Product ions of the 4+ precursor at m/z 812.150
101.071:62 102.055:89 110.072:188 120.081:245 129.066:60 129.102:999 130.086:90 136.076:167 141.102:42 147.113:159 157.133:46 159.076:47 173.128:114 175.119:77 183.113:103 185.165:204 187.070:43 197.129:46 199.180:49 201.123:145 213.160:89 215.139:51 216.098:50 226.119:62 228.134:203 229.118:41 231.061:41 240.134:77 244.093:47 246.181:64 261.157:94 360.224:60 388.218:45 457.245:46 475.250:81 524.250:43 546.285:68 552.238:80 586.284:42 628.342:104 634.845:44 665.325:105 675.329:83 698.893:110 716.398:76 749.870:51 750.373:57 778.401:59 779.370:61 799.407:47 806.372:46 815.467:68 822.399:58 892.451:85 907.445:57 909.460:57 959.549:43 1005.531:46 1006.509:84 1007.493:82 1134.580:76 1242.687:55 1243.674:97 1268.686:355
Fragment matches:
- y1 +K, 147.113
- y2 +V, 246.181
- y8, 959.549
- y13++, 749.870
- y14++ +V, 799.407
- b2 +AG, 129.066
- b3 +V, 228.134
- b8, 779.370
- b9 +L, 892.451
- b10 +I, 1005.531
- b11 +E, 1134.580
- y1-H2O, 129.102
- y1-NH3, 130.086
- a2, 101.071
- E immonium, 102.055
- H immonium, 110.072
- y13++ isotope, 750.373
Interpretation: AGVLADDHLIEVN[+0.9840]GENVEDASHEEVVEKVK
P(correct): 0.65
Alternatives: AGVLADDHLIEVNGEN[+0.9840]VEDASHEEVVEKVK (0.20)
Localization is not certain.

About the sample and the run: Sample species: Homo sapiens. The sample: strain: ZR-75-1; material: cultured breast cancer cells; health: breast carcinoma cell line; method: label-free LC-MS/MS, Q Exactive. The digestion used trypsin. Fragmented by HCD.